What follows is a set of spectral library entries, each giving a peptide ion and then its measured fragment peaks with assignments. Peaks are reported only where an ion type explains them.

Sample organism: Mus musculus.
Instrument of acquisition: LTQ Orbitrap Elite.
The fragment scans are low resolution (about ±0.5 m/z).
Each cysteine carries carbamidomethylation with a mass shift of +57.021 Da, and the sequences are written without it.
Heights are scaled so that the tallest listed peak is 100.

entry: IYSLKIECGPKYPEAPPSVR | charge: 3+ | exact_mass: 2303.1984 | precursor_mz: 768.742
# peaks
555.36 (16%) y5, 626.37 (26%) y6, 677.14 (45%) y18^3+, 727.07 (41%) b12^2+, 729.68 (26%) y13^2+, 794.34 (15%) y14^2+, 850.82 (55%) y15^2+, 852.56 (88%) y8
853.56 (30%) y8 isotope, 914.48 (23%) y16^2+, 971.41 (20%) y17^2+, 1015.02 (100%) y18^2+, 1064.55 (11%) b9
Chance of being right: 99%

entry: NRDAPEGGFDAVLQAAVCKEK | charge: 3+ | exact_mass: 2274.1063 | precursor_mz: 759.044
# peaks
530.55 (46%) b10^2+, 564.44 (37%) y4, 565.97 (38%) b11^2+, 615.35 (58%) b12^2+, 663.51 (48%) y5, 734.55 (56%) y6, 736.22 (42%) b14^2+, 797.36 (58%) y15^2+ or b8
805.43 (100%) y7, 861.87 (59%) y16^2+, 933.48 (51%) y8, 936.72 (38%) b18^2+, 1046.69 (54%) y9, 1047.63 (45%) y9 isotope
Chance of being right: 99%

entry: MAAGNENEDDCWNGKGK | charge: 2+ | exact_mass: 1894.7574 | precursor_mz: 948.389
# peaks
486.57 (17%) y5-17, 503.58 (19%) y5, 812.17 (32%) y14^2+, 847.61 (77%) y15^2+, 849.59 (100%) y7, 875.76 (12%) b16^2+, 964.77 (51%) y8, 1047.56 (13%) b10
1079.70 (44%) y9, 1208.63 (12%) y10, 1322.82 (33%) y11, 1451.90 (15%) y12, 1489.76 (15%) b13-18, 1565.80 (12%) y13
Chance of being right: 99%